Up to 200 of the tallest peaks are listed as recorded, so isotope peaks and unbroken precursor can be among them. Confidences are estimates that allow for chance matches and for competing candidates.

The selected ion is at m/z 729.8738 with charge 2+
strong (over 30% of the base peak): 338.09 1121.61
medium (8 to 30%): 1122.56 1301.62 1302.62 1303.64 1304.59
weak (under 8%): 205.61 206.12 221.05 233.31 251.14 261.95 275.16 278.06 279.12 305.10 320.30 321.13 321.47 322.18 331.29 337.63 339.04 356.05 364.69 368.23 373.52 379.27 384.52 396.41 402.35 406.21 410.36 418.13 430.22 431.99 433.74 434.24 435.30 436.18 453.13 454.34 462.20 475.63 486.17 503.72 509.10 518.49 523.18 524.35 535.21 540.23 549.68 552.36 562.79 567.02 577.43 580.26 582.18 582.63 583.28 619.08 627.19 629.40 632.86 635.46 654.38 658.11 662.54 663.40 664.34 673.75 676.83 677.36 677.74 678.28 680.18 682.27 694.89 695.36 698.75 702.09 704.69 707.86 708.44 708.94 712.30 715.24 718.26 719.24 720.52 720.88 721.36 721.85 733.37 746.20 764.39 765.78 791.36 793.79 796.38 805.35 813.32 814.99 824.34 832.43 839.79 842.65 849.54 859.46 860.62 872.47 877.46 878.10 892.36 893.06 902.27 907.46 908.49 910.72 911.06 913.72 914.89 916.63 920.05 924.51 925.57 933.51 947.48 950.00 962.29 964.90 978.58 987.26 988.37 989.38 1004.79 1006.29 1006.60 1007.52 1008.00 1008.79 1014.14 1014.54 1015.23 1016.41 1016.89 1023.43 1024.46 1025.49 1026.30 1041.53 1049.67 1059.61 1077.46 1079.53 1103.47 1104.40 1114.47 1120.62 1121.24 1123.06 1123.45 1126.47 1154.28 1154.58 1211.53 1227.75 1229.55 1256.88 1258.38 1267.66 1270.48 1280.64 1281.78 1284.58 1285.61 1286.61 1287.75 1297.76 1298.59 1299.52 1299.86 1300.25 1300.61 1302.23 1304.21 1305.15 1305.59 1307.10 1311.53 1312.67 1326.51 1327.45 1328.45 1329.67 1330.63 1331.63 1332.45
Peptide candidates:
#1 (tmtpro)-ETQTLEDYR | high
Mods: a TMTpro tag on the N-terminus | Formula: C56[13C]7H100N14[15N]2O23 | Precursor mass error: +0.5 ppm | Bonds covered: 7 of 8 | Source protein: Alkaline phosphatase (KY5_2288c, A0A291Q712) | Residues: 232-240 | Protein's organism: Streptomyces formicae | Measured neutral mass: 1457.733 Da
What each peak is: b(7) (1121.61), y(2) (338.09), b(7) iso1 (1122.56), b(6) (1006.60), parent-H2O++ (720.88), y(8) (1025.49), y(2)-NH3 (321.13), b(5) (877.46), b(8) (1284.58), b(1) (434.24), b(4) (764.39), b(3) (663.40), b(7)-H2O (1103.47), y(6) (796.38), y(3) (453.13), b(8) iso1 (1285.61), b(7)-H2O iso1 (1104.40), b(1) iso1 (435.30), b(3) iso1 (664.34), y(8) iso1 (1026.30)

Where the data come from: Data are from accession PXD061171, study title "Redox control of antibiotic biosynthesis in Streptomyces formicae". Source organism: Streptomyces formicae. Experimental condition: material: whole-cell biomass; medium: SFM agar; time: 5 days growth. The digestion used trypsin. These are CID spectra acquired on Orbitrap Eclipse. Low-resolution MS/MS; allow 0.5 m/z on fragment masses.